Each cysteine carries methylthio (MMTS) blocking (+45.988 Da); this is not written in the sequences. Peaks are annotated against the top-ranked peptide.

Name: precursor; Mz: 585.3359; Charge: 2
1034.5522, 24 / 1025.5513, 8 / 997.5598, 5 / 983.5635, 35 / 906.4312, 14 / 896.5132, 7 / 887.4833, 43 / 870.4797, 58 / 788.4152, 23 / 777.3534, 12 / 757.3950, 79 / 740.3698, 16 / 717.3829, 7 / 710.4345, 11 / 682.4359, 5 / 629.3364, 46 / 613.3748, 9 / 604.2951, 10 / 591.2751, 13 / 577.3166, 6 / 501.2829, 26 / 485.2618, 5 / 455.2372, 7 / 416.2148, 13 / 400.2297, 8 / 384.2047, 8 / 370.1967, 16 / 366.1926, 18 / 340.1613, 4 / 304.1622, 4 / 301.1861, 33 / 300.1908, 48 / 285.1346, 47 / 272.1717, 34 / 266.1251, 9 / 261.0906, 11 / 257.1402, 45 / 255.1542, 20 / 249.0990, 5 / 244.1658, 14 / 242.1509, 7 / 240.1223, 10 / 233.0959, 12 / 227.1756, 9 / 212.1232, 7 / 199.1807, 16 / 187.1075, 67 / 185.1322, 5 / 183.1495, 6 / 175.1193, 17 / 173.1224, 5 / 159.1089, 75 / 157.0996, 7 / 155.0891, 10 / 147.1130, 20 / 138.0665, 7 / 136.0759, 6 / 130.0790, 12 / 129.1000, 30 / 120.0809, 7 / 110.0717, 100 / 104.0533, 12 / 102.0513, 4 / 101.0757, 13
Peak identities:
175.1193  y1
187.1075  b2
272.1717  y2
300.1908  b3
370.1967  y6-H2O(2+)
400.2297  y3
501.2829  y4
629.3364  y5
740.3698  y6-NH3
757.3950  y6
870.4797  y7
983.5635  y8
Proposed sequence: SVLLQQTQPR [secure]
Molecular formula: C50H88N16O16; Monoisotopic mass: 1168.6564 Da; Precursor error: +0.7 ppm; Cleavages seen: 8 of 9; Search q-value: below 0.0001; Observed mass: 1168.657 Da

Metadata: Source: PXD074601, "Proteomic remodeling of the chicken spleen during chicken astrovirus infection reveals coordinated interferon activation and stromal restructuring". Origin (species): Gallus gallus. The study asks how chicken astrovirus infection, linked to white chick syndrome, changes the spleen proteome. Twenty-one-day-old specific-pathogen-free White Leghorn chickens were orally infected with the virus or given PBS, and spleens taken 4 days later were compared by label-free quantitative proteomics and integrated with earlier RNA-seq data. Conditions of this sample: strain: specific-pathogen-free White Leghorn; material: spleen; time: 4 days post-infection. enzyme=trypsin. The peptides were measured on Q Exactive.